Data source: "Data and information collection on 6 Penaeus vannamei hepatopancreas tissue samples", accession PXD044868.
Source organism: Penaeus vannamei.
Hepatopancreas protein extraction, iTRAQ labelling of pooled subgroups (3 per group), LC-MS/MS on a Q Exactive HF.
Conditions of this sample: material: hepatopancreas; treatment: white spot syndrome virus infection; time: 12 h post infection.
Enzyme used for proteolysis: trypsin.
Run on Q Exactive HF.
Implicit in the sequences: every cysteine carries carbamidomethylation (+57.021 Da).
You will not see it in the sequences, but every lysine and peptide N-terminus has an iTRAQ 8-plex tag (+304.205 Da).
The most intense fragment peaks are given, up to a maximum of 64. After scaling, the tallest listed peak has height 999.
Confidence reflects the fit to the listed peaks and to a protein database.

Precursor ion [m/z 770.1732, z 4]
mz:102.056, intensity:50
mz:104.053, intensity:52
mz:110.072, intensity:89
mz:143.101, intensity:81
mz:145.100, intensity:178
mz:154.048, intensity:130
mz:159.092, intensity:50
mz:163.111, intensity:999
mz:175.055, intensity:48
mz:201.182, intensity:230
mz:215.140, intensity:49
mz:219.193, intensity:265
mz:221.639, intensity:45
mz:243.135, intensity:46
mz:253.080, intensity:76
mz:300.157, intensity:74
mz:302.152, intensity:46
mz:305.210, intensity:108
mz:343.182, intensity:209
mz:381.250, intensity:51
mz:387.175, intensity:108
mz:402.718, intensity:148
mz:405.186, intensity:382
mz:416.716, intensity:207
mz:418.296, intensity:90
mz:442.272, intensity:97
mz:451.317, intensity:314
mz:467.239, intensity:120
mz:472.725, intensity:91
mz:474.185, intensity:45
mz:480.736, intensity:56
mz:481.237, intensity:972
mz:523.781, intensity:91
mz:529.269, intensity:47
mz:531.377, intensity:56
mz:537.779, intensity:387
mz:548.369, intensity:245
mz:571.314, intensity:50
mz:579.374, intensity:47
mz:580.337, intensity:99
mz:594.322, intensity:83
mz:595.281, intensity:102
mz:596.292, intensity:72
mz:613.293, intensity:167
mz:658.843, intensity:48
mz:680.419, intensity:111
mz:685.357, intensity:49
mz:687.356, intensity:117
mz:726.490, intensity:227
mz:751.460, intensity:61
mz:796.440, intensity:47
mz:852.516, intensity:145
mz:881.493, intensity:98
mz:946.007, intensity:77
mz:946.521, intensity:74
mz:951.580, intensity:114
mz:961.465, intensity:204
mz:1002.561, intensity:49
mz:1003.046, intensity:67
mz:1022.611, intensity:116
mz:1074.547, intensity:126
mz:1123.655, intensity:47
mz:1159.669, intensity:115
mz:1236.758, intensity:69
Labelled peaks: y1 451.317, y2 579.374, y3 680.419, y4 751.460, y5 852.516, y6 951.580, y7 1022.611, y8 1159.669, y8++ 580.337, y12++ 796.440, y14++ 881.493, y15++ 946.007, y16++ 1002.561, b1 442.272, b1++ 221.639, b2 571.314, b3 685.357, b3++ 343.182, b4++ 416.716, b5 961.465, b5++ 481.237, b6 1074.547, b6++ 537.779, b7++ 594.322, b8++ 658.843, b9++ 687.356, b5-NH3++ 472.725, b6-NH3++ 529.269, int EI-CO 215.140, int EI 243.135, int LEG 300.157, int GLM 302.152, imm(E) 102.056, imm(M) 104.053, imm(H) 110.072, intact tag 305.210
Proposed peptide: HENFEILEGLMTTVHAVTATQK
Est. probability: 99%
Theoretical neutral mass: 3076.6477 Da
Precursor error: +5.2 ppm
Bonds covered: 18 of 21
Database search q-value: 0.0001
Peptide ends: one end was not made by the enzyme